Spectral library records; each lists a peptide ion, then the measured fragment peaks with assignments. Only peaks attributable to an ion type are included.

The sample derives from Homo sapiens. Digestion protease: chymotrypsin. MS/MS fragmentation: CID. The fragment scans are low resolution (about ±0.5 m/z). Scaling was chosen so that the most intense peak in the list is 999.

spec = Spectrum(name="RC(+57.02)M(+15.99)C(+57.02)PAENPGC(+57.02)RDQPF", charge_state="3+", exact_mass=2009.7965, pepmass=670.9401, m_z=[263.21,488.68,506.19,518.22,545.90,607.19,662.15,663.12,811.06,875.08,921.36,976.50,977.49,1035.43,1036.40,1090.49], h=[119,95,30,55,37,52,95,15,30,999,25,60,20,40,17,15], ion=["y2","y8^2+","y4","b8^2+","y9^2+","b4-NH3","y5","y5 M+1","b13^2+","b14^2+","b7","y8","y8 M+1","b8","b8 M+1","y9"])
Posterior probability: 99%

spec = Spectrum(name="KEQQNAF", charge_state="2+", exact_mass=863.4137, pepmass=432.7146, m_z=[166.12,423.55,607.35,628.34,699.35,700.32], h=[222,999,55,72,585,131], ion=["y1","precursor-H2O^2+","y5","b5","b6","b6 M+1"])
Posterior probability: 90%

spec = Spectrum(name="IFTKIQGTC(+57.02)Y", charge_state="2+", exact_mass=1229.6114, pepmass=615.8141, m_z=[233.18,261.19,342.18,482.16,500.20,501.17,516.46,603.46,607.13,628.23,731.45,732.44,741.37,869.41,889.59,970.51,971.47], h=[60,70,106,60,159,52,118,69,999,58,287,165,43,38,87,245,160], ion=["a2","b2","y2","y4-H2O","y4","y4 M+1","b9-H2O^2+","b5","precursor-H2O^2+","y5","b6","b6 M+1","y6","y7","b8","y8","y8 M+1"])
Posterior probability: 99%

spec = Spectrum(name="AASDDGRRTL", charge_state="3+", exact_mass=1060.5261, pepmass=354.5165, m_z=[143.54,302.15,345.61,359.62,417.16,495.96], h=[233,999,126,102,71,533], ion=["b2","y5^2+","b4","y6^2+","y7^2+","y9^2+"])
Posterior probability: 99%